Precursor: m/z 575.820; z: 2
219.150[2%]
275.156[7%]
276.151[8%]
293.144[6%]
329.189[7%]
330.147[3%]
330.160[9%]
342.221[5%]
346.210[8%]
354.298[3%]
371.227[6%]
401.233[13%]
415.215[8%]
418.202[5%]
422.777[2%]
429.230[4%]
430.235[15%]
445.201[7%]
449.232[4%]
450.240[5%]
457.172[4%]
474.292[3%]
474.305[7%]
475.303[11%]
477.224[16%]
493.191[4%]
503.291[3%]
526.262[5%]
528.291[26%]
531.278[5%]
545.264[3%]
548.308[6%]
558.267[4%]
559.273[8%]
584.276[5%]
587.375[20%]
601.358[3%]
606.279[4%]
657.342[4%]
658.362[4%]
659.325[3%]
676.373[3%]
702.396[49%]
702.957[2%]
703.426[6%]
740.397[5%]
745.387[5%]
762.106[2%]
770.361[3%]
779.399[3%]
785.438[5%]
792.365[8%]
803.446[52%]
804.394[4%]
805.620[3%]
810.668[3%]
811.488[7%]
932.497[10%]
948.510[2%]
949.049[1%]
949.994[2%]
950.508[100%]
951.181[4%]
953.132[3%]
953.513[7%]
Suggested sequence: SLFTDLVVEK [firm]
Intensity explained: 47%
Peak assignments: y2+ (276.15), int(TDL) (330.16), int(TDLV) (429.23), b4+ (449.23), y4+ (474.29), y5+ (587.38), b6-H2O+ (659.33), y6+ (702.40), y7-H2O+ (785.44), y7+ (803.45), y8-H2O+ (932.50), y8+ (950.51)

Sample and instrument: Cleaved with trypsin.